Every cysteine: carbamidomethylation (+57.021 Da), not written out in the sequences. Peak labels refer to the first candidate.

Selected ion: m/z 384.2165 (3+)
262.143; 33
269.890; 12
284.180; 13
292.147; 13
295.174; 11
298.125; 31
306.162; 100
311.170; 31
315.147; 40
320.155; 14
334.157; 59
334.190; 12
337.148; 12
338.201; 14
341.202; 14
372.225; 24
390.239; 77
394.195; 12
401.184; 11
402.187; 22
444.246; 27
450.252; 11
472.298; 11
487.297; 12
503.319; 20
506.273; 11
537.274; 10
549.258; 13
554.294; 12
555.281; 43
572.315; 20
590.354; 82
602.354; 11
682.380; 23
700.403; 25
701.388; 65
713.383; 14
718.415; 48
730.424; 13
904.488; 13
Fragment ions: 262.143: y2 +DK, 390.239: y3 +K, 503.319: y4 +I, 590.354: y5 +S, 718.415: y6 +Q, 904.488: y7 +W, 372.225: y3-18, 700.403: y6-18, 701.388: y6-17, 444.246: y7-17^2+
Proposed peptide: VFWQSIKDK, 99%
Modified residues: none
Calculated monoisotopic mass: 1149.6182 Da
Precursor error: +8.2 ppm
Matched intensity: 40%
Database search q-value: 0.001
Measured neutral mass: 1149.628 Da
Order not shown by the fragments: V1-F2, D8-K9

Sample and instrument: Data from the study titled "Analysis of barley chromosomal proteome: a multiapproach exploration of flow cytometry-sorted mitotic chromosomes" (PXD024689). The sample is from Hordeum vulgare. Sample conditions: strain: Morex. Digestion enzyme: trypsin. Acquisition was done on maXis.